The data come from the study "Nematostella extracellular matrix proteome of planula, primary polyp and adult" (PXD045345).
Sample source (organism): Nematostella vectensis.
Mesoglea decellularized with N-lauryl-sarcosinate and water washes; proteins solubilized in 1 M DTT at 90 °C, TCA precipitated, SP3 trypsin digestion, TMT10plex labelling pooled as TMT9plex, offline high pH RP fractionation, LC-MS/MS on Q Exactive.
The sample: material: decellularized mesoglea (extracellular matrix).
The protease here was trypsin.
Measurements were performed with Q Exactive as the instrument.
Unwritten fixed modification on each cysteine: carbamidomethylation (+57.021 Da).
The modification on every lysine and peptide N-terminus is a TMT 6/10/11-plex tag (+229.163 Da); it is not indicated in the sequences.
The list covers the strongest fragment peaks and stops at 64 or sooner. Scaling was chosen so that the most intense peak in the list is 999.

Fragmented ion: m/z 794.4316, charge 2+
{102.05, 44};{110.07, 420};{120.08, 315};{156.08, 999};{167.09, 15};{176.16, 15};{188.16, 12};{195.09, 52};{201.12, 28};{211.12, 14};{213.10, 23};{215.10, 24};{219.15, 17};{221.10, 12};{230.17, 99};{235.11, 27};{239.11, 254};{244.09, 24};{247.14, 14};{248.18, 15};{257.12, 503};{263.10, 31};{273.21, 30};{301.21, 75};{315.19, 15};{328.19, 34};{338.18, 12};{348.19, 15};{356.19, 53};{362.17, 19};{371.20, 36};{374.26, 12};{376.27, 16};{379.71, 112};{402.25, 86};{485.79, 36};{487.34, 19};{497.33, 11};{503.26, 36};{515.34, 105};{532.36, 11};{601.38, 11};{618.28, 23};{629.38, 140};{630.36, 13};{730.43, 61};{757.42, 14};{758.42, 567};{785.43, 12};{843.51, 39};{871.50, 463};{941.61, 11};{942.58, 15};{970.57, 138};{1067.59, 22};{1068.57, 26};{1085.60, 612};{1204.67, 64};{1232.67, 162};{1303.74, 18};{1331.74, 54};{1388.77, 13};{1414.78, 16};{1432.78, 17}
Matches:
* ATLNELVDFVTH 99%
Chemical formula: C69[13C]4H115N16[15N]O22; Calculated monoisotopic mass: 1586.8507 Da; Mass error: -1.3 ppm; Matched intensity: 93%; Backbone bonds with an ion: 11 of 11; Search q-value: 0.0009; Observed mass: 1586.849 Da; Peptide ends: one end was not made by the enzyme
Peak assignments:
| m/z | ion |
|---|---|
| 156.08 | y1 |
| 1085.60 | b8 |
| 758.42 | b5 |
| 257.12 | y2 |
| 871.50 | b6 |
| 110.07 | immonium H |
| 120.08 | immonium F |
| 239.11 | y2-H2O |
| 1232.67 | b9 |
| 629.38 | b4 |
| 970.57 | b7 |
| 515.34 | b3 |
| 230.17 | whole tag |
| 402.25 | b2 |
| 301.21 | b1 |
| 1204.67 | a9 |
| 730.43 | a5 |
| 1331.74 | b10 |
| 356.19 | y3 |
| 102.05 | immonium E |
| 843.51 | a6 |
| 503.26 | y4 |
| 328.19 | int. LVD |
| 263.10 | int. DF |
| 273.21 | a1 |
| 201.12 | int. VT |
| 235.11 | int. DF-CO |
| 1068.57 | b8-NH3 |
| 215.10 | int. VD |
| 244.09 | int. NE |
| 618.28 | y5 |
| 1067.59 | b8-H2O |
| 362.17 | int. VDF |
| 487.34 | a3 |
| 1303.74 | a10 |
| 219.15 | int. FV-CO |
| 1432.78 | b11 |
| 1414.78 | b11-H2O |
| 942.58 | a7 |
| 348.19 | int. FVT |
| 247.14 | int. FV |
| 338.18 | y3-H2O |
| 374.26 | a2 |
| 785.43 | p-H2O(2+) |
| 497.33 | b3-H2O |
| 601.38 | a4 |